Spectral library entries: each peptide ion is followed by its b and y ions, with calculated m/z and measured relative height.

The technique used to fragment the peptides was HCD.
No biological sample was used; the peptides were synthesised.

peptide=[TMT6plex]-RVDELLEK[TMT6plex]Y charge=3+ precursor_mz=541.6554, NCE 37
182.081 / 60 [y(1)]
193.639 / 40 [b(1)^2+]
243.174 / 10 [b(2)^2+]
300.687 / 1000 [b(3)^2+]
365.208 / 380 [b(4)^2+]
386.271 / 30 [b(1)]
421.750 / 190 [b(5)^2+]
478.292 / 150 [b(6)^2+]
539.339 / 350 [y(2)]
542.814 / 220 [b(7)^2+]
600.367 / 100 [b(3)]
668.382 / 400 [y(3)]
721.443 / 20 [b(8)^2+]
729.409 / 90 [b(4)]
781.466 / 190 [y(4)]
842.493 / 100 [b(5)]
894.550 / 80 [y(5)]
955.577 / 50 [b(6)]
1023.592 / 130 [y(6)]
1084.620 / 60 [b(7)]

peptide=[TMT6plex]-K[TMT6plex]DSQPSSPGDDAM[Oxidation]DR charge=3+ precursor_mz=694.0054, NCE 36
175.119 / 510 [y(1)]
290.146 / 70 [y(2)]
351.731 / 760 [b(2)^2+]
395.247 / 270 [b(3)^2+]
446.677 / 130 [y(8)^2+]
459.276 / 1000 [b(4)^2+]
490.193 / 50 [y(9)^2+]
507.803 / 130 [b(5)^2+]
508.218 / 180 [y(4)]
551.319 / 480 [b(6)^2+]
582.235 / 50 [y(11)^2+]
587.428 / 50 [b(1)]
594.835 / 460 [b(7)^2+]
623.245 / 150 [y(5)]
671.872 / 70 [b(9)^2+]
702.455 / 110 [b(2)]
729.385 / 250 [b(10)^2+]
786.899 / 450 [b(11)^2+]
822.417 / 140 [b(12)^2+]
892.346 / 240 [y(8)]
917.546 / 370 [b(4)]
953.449 / 160 [b(14)^2+]
979.379 / 100 [y(9)]
1066.411 / 90 [y(10)]
1163.463 / 200 [y(11)]
1188.662 / 80 [b(7)]
1378.554 / 50 [y(13)]

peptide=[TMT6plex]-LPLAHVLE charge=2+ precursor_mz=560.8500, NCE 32
261.145 / 30 [y(2)]
343.254 / 40 [b(1)]
381.247 / 1000 [b(5)^2+]
430.781 / 320 [b(6)^2+]
487.323 / 70 [b(7)^2+]
497.272 / 10 [y(4)]
553.391 / 40 [b(3)]
624.428 / 470 [b(4)]
761.487 / 70 [b(5)]
860.556 / 10 [b(6)]

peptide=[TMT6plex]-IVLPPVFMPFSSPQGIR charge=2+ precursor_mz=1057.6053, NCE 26
175.119 / 20 [y(1)]
343.254 / 220 [b(1)]
442.323 / 440 [b(2)]
555.407 / 1000 [b(3)]
570.336 / 20 [y(5)]
652.460 / 30 [b(4)]
780.406 / 270 [y(14)^2+]
848.581 / 20 [b(6)]
988.521 / 80 [y(9)]
995.649 / 20 [b(7)]
1119.562 / 30 [y(10)]
1126.690 / 40 [b(8)]
1266.630 / 40 [y(11)]
1462.751 / 90 [y(13)]
1544.875 / 10 [b(12)]
1559.804 / 750 [y(14)]
1672.888 / 110 [y(15)]
1771.956 / 90 [y(16)]

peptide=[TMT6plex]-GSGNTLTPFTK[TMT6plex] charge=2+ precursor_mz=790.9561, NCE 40
287.192 / 230 [b(1)]
374.224 / 200 [b(2)]
376.276 / 560 [y(1)]
431.245 / 170 [b(3)]
477.323 / 430 [y(2)]
545.288 / 520 [b(4)]
624.392 / 130 [y(3)]
646.336 / 740 [b(5)]
721.445 / 1000 [y(4)]
759.420 / 530 [b(6)]
822.492 / 200 [y(5)]
860.468 / 400 [b(7)]
935.576 / 50 [y(6)]
1036.624 / 20 [y(7)]
1104.589 / 30 [b(9)]

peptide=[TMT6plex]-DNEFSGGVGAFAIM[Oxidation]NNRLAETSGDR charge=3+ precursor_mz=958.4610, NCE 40
175.119 / 1000 [y(1)]
290.146 / 50 [y(2)]
345.197 / 360 [b(1)]
347.167 / 120 [y(3)]
368.167 / 30 [y(7)^2+]
434.199 / 120 [y(4)]
459.240 / 220 [b(2)]
502.760 / 30 [y(9)^2+]
535.247 / 340 [y(5)]
559.781 / 40 [y(10)^2+]
588.283 / 560 [b(3)]
616.803 / 120 [y(11)^2+]
664.290 / 130 [y(6)]
735.327 / 560 [y(7)]
822.383 / 230 [b(5)]
848.411 / 260 [y(8)]
879.405 / 180 [b(6)]
936.426 / 820 [b(7)]
969.479 / 20 [y(18)^2+]
1035.495 / 250 [b(8)]
1092.516 / 350 [b(9)]
1163.553 / 410 [b(10)]
1232.598 / 20 [y(11)]
1310.621 / 160 [b(11)]
1381.659 / 130 [b(12)]
1494.743 / 30 [b(13)]

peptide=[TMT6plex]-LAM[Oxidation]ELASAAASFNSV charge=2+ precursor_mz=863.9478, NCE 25
205.118 / 105 [y(2)]
319.161 / 386 [y(3)]
414.291 / 35 [b(2)]
466.230 / 158 [y(4)]
553.262 / 211 [y(5)]
624.299 / 175 [y(6)]
690.369 / 70 [b(4)]
695.336 / 158 [y(7)]
766.373 / 70 [y(8)]
803.453 / 333 [b(5)]
874.491 / 509 [b(6)]
924.442 / 53 [y(10)]
961.523 / 298 [b(7)]
1032.560 / 527 [b(8)]
1103.597 / 913 [b(9)]
1174.634 / 1000 [b(10)]
1261.666 / 562 [b(11)]
1408.734 / 105 [b(12)]

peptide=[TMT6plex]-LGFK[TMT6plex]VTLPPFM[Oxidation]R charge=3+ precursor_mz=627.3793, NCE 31
175.119 / 230 [y(1)]
332.168 / 30 [y(5)^2+]
343.254 / 130 [b(1)]
400.276 / 40 [b(2)]
452.805 / 150 [b(4)^2+]
502.339 / 200 [b(5)^2+]
547.344 / 30 [b(3)]
552.863 / 370 [b(6)^2+]
566.276 / 10 [y(4)]
609.405 / 1000 [b(7)^2+]
657.931 / 100 [b(8)^2+]
663.328 / 240 [y(5)]
667.397 / 20 [y(9)^2+]
706.458 / 10 [b(9)^2+]
740.931 / 10 [y(10)^2+]
769.442 / 150 [y(11)^2+]
776.412 / 30 [y(6)]
779.992 / 200 [b(10)^2+]
853.509 / 100 [b(11)^2+]
877.460 / 70 [y(7)]
976.528 / 20 [y(8)]
1104.718 / 20 [b(6)]
1217.802 / 110 [b(7)]

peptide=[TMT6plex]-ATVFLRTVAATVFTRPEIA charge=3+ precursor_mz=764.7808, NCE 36
301.207 / 366 [b(1)]
429.234 / 250 [y(4)]
459.292 / 923 [b(6)^2+]
501.323 / 615 [b(3)]
509.816 / 192 [b(7)^2+]
559.350 / 308 [b(8)^2+]
630.387 / 423 [b(10)^2+]
648.392 / 596 [b(4)]
680.911 / 442 [b(11)^2+]
730.445 / 1000 [b(12)^2+]
761.476 / 289 [b(5)]
803.980 / 462 [b(13)^2+]
833.452 / 596 [y(7)]
854.503 / 423 [b(14)^2+]
932.520 / 404 [y(8)]
996.568 / 500 [y(18)^2+]
1033.568 / 577 [y(9)]
1104.605 / 577 [y(10)]
1175.642 / 404 [y(11)]
1274.710 / 212 [y(12)]
1375.758 / 404 [y(13)]

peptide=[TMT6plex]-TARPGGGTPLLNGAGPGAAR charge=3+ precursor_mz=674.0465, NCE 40
175.119 / 660 [y(1)]
236.137 / 90 [y(5)^2+]
246.156 / 40 [y(2)]
279.682 / 70 [b(3)^2+]
300.167 / 70 [y(7)^2+]
317.193 / 70 [y(3)]
331.218 / 100 [b(1)]
374.215 / 70 [y(4)]
385.230 / 40 [b(6)^2+]
402.255 / 60 [b(2)]
464.264 / 230 [b(8)^2+]
471.267 / 230 [y(5)]
498.783 / 40 [y(11)^2+]
512.790 / 180 [b(9)^2+]
528.289 / 290 [y(6)]
569.333 / 570 [b(10)^2+]
599.326 / 150 [y(7)]
625.875 / 280 [b(11)^2+]
656.347 / 1000 [y(8)]
682.896 / 160 [b(12)^2+]
711.407 / 200 [b(13)^2+]
746.925 / 90 [b(14)^2+]
770.390 / 510 [y(9)]
775.436 / 140 [b(15)^2+]
826.473 / 50 [b(7)]
852.473 / 50 [b(17)^2+]
883.474 / 460 [y(10)]
923.510 / 80 [b(19)^2+]
927.521 / 190 [b(8)]
996.559 / 130 [y(11)]
1093.611 / 260 [y(12)]
1137.658 / 140 [b(10)]
1365.723 / 50 [y(16)]
1462.776 / 80 [y(17)]

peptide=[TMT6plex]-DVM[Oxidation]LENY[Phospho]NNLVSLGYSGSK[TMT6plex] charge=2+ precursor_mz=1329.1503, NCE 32
345.197 / 480 [b(1)]
376.276 / 280 [y(1)]
444.266 / 330 [b(2)]
463.308 / 140 [y(2)]
520.329 / 330 [y(3)]
591.301 / 250 [b(3)]
607.361 / 380 [y(4)]
704.385 / 180 [b(4)]
770.425 / 230 [y(5)]
827.446 / 800 [y(6)]
833.428 / 160 [b(5)]
940.530 / 290 [y(7)]
947.471 / 100 [b(6)]
1027.562 / 1000 [y(8)]
1126.631 / 280 [y(9)]
1190.500 / 90 [b(7)]
1304.543 / 80 [b(8)]
1353.758 / 60 [y(11)]
1418.586 / 80 [b(9)]
1467.800 / 70 [y(12)]
1531.670 / 60 [b(10)]
1630.739 / 130 [b(11)]
1710.830 / 70 [y(13)]
1824.873 / 70 [y(14)]

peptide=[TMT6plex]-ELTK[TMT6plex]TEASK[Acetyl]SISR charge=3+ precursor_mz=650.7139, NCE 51
175.119 / 760 [y(1)]
262.151 / 170 [y(2)]
359.213 / 1000 [b(1)]
375.235 / 70 [y(3)]
462.267 / 110 [y(4)]
465.805 / 50 [b(4)^2+]
472.297 / 310 [b(2)]
516.329 / 40 [b(5)^2+]
573.345 / 200 [b(3)]
580.850 / 120 [b(6)^2+]
616.369 / 50 [b(7)^2+]
632.373 / 50 [y(5)]
659.885 / 20 [b(8)^2+]
689.399 / 30 [y(10)^2+]
719.405 / 40 [y(6)]
790.442 / 100 [y(7)]
919.484 / 30 [y(8)]
1020.532 / 40 [y(9)]